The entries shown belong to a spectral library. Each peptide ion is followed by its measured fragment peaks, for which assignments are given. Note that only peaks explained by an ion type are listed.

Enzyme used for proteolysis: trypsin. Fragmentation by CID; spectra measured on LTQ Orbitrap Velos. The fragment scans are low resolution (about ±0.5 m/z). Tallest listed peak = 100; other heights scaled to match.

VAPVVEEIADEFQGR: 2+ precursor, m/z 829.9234
- (507.35, 14) = y4
- (636.35, 22) = y5
- (696.36, 18) = y12^2 or a7
- (724.47, 7) = b7
- (744.87, 100) = y13^2
- (751.39, 36) = y6
- (822.41, 20) = y7
- (908.42, 32) = b9
- (935.45, 11) = y8
- (1023.42, 10) = b10
- (1064.58, 13) = y9
- (1152.61, 17) = b11
- (1193.60, 17) = y10
- (1292.68, 10) = y11
- (1299.62, 16) = b12
- (1427.67, 18) = b13
Confidence: 99%